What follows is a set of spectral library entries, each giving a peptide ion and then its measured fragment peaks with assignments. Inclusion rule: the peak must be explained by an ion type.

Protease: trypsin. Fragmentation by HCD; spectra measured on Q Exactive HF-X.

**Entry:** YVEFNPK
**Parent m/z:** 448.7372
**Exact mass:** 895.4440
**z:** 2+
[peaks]
102.0565 : 7 = imm(E)
120.0825 : 40 = imm(F)
129.1040 : 31 = y1-18
130.0882 : 15 = y1-17
136.0775 : 100 = imm(Y)
147.1147 : 28 = y1
226.1568 : 6 = y2-18
235.1472 : 46 = a2
244.1688 : 31 = y2
263.1418 : 10 = b2
358.2133 : 6 = y3
505.2833 : 7 = y4
616.3177 : 8 = y5-18
634.3280 : 37 = y5
733.3986 : 13 = y6
END
Est. probability: 99%

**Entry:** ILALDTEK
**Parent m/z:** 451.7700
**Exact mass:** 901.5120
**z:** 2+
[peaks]
129.1041 : 9 = y1-18
130.0881 : 4 = y1-17
147.1150 : 8 = y1
157.1356 : 8 = LA-28 internal
185.1308 : 7 = LA internal
189.0892 : 2 = DT-28 internal
199.1831 : 77 = a2
217.0842 : 2 = DT internal
227.1783 : 27 = b2
229.1213 : 5 = LD internal
231.1005 : 2 = TE internal
258.1479 : 4 = y2-18
276.1586 : 6 = y2
298.2169 : 4 = b3
300.1585 : 4 = ALD internal
328.1179 : 2 = DTE-18 internal
346.1291 : 1 = DTE internal
359.1995 : 1 = y3-18
377.2080 : 17 = y3
474.2256 : 2 = y4-18
492.2362 : 13 = y4
605.3226 : 16 = y5
658.3509 : 4 = y6-18
676.3596 : 100 = y6
772.4130 : 1 = y7-17
789.4388 : 50 = y7
END
Est. probability: 99%

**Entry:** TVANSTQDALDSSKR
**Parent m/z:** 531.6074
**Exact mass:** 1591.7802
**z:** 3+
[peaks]
101.0726 : 3 = imm(Q)
112.0884 : 2 = imm(R-17)
157.1110 : 2 = y1-18
158.0943 : 9 = y1-17
173.1307 : 27 = a2
175.1211 : 100 = y1
183.1153 : 5 = b2-18
201.1257 : 16 = b2
255.1112 : 5 = ANS-18 internal
273.1226 : 17 = ANS internal
353.1964 : 1 = y6^2
386.2130 : 2 = b4
477.2849 : 3 = y4
501.7544 : 1 = y9-17^2
592.3137 : 4 = y5
604.3063 : 3 = y11^2
661.3198 : 3 = y12^2
688.3281 : 2 = y13-17^2
696.8495 : 8 = y13^2
705.3947 : 2 = y6
776.4305 : 3 = y7
891.4595 : 4 = y8
1019.5373 : 2 = y9
END
Est. probability: 99%

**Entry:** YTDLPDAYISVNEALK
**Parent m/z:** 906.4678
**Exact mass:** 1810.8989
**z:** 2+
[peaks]
129.1039 : 15 = y1-18
136.0773 : 35 = imm(Y)
147.1140 : 4 = y1
237.1257 : 14 = a2
247.1102 : 8 = b2-18
260.1994 : 3 = y2
265.1214 : 16 = b2
284.1275 : 9 = PDA internal
330.1693 : 14 = TDL internal
362.1378 : 36 = b3-18
380.1495 : 100 = b3
447.1929 : 7 = PDAY internal
465.2398 : 23 = a4
493.2335 : 8 = b4
560.2762 : 6 = PDAYI internal
574.3266 : 11 = y5
660.3506 : 16 = y12^2
673.3939 : 6 = y6
716.8992 : 3 = y13^2
760.4296 : 30 = y7
873.5139 : 19 = y8
1036.5804 : 15 = y9
1107.6178 : 10 = y10
1222.6443 : 9 = y11
1319.6995 : 91 = y12
1547.8191 : 5 = y14
END
Est. probability: 99%

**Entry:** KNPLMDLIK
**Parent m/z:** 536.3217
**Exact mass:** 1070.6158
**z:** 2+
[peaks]
101.1089 : 4 = a1
129.1040 : 100 = y1-18
130.0881 : 12 = y1-17
147.1146 : 23 = y1
225.1384 : 2 = b2-18
226.1214 : 21 = b2-17
243.1486 : 14 = b2
260.2003 : 7 = y2
325.1919 : 3 = NPL internal
360.1619 : 3 = LMD internal
373.2842 : 7 = y3
415.2526 : 9 = y7^2
457.2161 : 11 = PLMD internal
473.2460 : 2 = LMDL internal
488.3141 : 5 = y4
527.8072 : 7 = precursor-17^2
570.3028 : 16 = PLMDL internal
619.3589 : 9 = y5
683.3928 : 9 = PLMDLI internal
699.3545 : 5 = b6
732.4423 : 5 = y6
784.4493 : 2 = a7
795.4167 : 2 = b7-17
812.4424 : 6 = b7
829.4949 : 69 = y7
925.5210 : 3 = b8
943.5414 : 17 = y8
END
Est. probability: 99%